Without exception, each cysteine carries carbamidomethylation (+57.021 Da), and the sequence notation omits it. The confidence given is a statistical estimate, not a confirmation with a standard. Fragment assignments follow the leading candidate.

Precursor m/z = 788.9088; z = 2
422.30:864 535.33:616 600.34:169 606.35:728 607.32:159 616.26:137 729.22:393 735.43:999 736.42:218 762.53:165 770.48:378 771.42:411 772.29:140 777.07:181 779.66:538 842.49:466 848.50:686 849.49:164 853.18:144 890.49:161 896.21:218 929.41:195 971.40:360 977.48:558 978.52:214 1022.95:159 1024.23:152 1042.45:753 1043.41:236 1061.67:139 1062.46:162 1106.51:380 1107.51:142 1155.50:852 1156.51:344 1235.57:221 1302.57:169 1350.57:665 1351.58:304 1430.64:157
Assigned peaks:
422.30	y3
535.33	y4
600.34	b5
606.35	y5
607.32	y5 M+1
729.22	b6
735.43	y6
736.42	y6 M+1
779.66	precursor-H2O++
842.49	b7
848.50	y7
849.49	y7 M+1
971.40	b8
977.48	y8
978.52	y8 M+1
1042.45	b9
1043.41	b9 M+1
1106.51	y9
1107.51	y9 M+1
1155.50	b10
1156.51	b10 M+1
1235.57	y10
1302.57	b11
1350.57	y11
1351.58	y11 M+1
1430.64	b12
ID: LLDEEEIEALFQK, probability 99%
Mods: none
Monoisotopic mass: 1575.8032 Da
Share of listed intensity explained: 81%
Measured neutral mass: 1575.803 Da

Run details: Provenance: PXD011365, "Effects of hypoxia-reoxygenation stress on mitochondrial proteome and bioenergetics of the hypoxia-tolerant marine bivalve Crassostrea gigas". Organism: Magallana gigas. Sample details: material: gill mitochondria; extract: phosphoprotein-enriched mitochondrial proteins. The protease here was trypsin. MS2 resolution: low (0.5 m/z tolerance).